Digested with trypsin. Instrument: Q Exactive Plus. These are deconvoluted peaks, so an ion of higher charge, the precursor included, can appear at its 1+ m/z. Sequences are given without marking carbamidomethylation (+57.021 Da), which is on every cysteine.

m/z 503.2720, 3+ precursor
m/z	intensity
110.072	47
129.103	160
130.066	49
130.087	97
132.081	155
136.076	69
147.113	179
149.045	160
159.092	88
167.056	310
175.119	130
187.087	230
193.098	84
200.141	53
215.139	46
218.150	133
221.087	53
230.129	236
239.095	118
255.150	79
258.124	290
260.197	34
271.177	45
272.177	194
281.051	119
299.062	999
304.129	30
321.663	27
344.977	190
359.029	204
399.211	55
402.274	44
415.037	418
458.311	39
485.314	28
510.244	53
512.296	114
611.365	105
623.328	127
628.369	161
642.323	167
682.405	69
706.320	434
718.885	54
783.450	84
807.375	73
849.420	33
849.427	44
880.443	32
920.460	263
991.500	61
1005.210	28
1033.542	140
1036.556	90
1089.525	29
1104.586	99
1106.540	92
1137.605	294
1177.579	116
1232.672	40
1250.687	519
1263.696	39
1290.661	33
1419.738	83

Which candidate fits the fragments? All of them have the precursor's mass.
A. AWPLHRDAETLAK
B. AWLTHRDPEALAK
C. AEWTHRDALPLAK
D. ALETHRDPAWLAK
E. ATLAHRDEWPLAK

Choice B (AWLTHRDPEALAK).

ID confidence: very high
Explained peaks:
immonium H	110.072
y1-H2O	129.103
y1-NH3	130.087
y1	147.113
immonium W	159.092
y2-H2O	200.141
y2	218.150
a2	230.129
b2	258.124
y4	402.274
int THRD	510.244
y6	628.369
y12++	718.885
b7	880.443
y9	1036.556
b9	1106.540
y10	1137.605
b10	1177.579
y11-H2O	1232.672
y11	1250.687
b11	1290.661
y12-NH3	1419.738